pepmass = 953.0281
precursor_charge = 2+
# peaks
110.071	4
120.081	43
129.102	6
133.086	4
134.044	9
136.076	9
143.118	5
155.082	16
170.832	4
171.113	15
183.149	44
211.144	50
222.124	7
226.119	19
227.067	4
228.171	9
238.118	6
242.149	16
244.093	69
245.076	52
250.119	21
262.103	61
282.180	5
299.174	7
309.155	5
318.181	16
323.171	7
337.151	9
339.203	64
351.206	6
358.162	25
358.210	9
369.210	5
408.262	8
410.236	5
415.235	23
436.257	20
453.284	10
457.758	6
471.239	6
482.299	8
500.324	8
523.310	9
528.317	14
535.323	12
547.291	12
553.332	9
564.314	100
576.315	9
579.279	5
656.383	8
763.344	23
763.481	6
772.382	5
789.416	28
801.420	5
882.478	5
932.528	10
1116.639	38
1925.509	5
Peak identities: b6 (564.314) | y2-18 (244.093) | PLQ internal (339.203) | y2 (262.103) | y2-17 (245.076) | PL internal (211.144) | PL-28 internal (183.149) | immonium F (120.081) | b12 (1116.639) | y7 (789.416) | y3-17 (358.162) | PLFG internal (415.235) | b5 (436.257) | b3 (226.119) | LQ internal (242.149) | LFG internal (318.181) | b2 (155.082) | GL internal (171.113) | PLFGL internal (528.317) | b6-17 (547.291) | b10 (932.528) | PLF internal (358.210) | y1 (134.044) | PGTIIA internal (553.332) | a5 (408.262) | PGTII internal (482.299) | GLQ internal (299.174) | b4 (323.171) | APL internal (282.180) | GL-28 internal (143.118) | b9-18 (801.420) | y7-17 (772.382) | y5 (579.279)
Call: PGAPLQPGTIIAPLFGLQD
Estimated probability: 0.99
Chemical formula: C89H141N21O25
Error: +0.5 ppm
Intensity explained: 79%
Bonds covered: 10 of 18
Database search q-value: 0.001

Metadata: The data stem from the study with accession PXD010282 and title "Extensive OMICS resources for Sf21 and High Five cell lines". Species listed for the study: Spodoptera frugiperda and Trichoplusia ni. The sample: strain: Sf21; material: cells; extract: tryptic peptides, high pH reversed-phase prefractionated; method: MaxQuant Andromeda peak list, HCD FTMS. The peptides result from digestion with trypsin. Fragment m/z values are singly charged equivalents where a charge could be assigned, and as recorded otherwise.